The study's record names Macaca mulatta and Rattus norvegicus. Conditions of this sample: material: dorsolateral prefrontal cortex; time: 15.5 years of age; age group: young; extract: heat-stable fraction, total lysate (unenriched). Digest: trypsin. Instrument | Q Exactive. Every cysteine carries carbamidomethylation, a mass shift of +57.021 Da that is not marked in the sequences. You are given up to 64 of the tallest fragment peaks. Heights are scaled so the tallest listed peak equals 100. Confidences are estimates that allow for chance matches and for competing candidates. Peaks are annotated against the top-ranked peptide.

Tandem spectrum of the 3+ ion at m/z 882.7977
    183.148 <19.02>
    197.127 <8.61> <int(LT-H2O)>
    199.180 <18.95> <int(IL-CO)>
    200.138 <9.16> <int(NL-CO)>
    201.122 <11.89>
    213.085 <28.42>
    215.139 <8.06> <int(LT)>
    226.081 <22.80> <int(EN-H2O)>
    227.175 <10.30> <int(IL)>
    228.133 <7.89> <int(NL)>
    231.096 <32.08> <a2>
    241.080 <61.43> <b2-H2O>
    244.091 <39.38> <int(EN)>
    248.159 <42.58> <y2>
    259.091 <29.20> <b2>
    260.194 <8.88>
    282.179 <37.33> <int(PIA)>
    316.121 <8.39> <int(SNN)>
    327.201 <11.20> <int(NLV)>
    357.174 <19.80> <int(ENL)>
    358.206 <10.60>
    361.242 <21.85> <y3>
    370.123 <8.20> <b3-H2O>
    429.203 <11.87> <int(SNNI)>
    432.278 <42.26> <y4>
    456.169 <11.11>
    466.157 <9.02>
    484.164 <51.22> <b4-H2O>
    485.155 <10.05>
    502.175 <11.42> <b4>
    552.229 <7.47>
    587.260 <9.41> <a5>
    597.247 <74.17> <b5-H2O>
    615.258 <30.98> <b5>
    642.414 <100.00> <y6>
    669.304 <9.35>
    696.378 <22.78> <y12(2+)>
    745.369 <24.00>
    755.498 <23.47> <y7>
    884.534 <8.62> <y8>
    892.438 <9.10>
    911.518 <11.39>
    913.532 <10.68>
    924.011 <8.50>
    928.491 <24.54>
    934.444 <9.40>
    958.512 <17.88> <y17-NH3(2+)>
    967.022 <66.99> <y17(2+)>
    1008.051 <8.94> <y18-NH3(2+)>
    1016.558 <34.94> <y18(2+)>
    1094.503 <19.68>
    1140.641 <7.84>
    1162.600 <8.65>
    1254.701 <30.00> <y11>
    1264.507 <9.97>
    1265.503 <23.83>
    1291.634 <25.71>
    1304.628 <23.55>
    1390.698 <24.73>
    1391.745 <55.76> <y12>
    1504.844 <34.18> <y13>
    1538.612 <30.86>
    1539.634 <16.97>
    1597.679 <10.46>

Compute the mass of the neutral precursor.
Result 2645.371 Da; calc: (m/z − 1.00728) × 3.

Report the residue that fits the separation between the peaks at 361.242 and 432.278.
The gap equals 71.036 and corresponds to alanine (A), which has a residue mass of 71.037.

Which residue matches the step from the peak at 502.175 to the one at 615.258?
Gap: 113.083 | Match: leucine or isoleucine (L/I) | Residue mass: 113.084

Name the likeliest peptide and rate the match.
EEENLVSNNILHNQQELPIALTK (prob. 99%)

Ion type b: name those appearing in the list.
b2, b4 and b5.

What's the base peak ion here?
The peak at m/z 642.414 is assigned to y6, which represents the last 6 residues (PIALTK), charge 1+.

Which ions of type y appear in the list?
y2, y3, y4, y6, y7, y8, y11, y12, y13, y17 and y18.